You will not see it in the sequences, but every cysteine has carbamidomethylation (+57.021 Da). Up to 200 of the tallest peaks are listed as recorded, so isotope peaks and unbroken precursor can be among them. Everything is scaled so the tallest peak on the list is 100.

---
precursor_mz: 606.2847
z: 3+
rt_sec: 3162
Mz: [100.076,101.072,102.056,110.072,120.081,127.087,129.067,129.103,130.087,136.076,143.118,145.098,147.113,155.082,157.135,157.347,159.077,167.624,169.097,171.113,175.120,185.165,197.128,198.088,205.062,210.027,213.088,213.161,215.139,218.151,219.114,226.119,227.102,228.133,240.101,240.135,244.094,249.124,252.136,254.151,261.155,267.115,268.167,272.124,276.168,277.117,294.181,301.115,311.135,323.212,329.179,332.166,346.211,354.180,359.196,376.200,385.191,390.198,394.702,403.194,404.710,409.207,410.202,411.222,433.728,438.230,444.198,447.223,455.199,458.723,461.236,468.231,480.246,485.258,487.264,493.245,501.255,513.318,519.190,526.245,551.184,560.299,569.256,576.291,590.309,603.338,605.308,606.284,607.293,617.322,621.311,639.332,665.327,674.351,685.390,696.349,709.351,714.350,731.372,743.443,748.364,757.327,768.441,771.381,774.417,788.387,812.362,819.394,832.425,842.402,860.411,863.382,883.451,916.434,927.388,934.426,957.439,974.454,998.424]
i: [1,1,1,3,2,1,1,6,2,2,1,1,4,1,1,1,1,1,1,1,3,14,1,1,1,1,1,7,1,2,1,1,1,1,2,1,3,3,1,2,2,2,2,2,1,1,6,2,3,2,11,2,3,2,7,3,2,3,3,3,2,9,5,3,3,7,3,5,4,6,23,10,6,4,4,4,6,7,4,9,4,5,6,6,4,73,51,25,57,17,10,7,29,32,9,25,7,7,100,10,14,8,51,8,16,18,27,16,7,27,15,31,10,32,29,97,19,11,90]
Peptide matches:
1. LGMHSLGM[+15.9949]GGEGGGVDQAK [99%]
Mods: oxidation on M8
Formula: C73H121N23O27S2
Cleavages seen: 14 of 18
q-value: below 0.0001
Source protein: RNA recognition motif domain-containing protein (BN1205_015220, B9PGV5)
Species: Toxoplasma gondii
Fragment annotation: [(147.113, "y1"), (218.151, "y2"), (346.211, "y3"), (461.236, "y4"), (560.299, "y5"), (617.322, "y6"), (674.351, "y7"), (731.372, "y8"), (860.411, "y9"), (974.454, "y11"), (171.113, "b2"), (526.245, "b5"), (639.332, "b6"), (696.349, "b7"), (957.439, "b10"), (129.103, "y1-18"), (130.087, "y1-17"), (329.179, "y3-17"), (714.350, "y8-17"), (842.402, "y9-18"), (621.311, "b6-18"), (143.118, "a2"), (606.284, "p^3"), (244.094, "int(GGE)"), (272.124, "int(GVD)"), (301.115, "int(GGEG)"), (101.072, "imm Q"), (102.056, "imm E"), (110.072, "imm H")]

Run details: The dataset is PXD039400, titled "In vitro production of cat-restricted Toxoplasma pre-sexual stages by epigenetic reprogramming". Species in the dataset: Homo sapiens and Toxoplasma gondii RH. Digestion of the proteins employed trypsin. The data come from Q Exactive HF.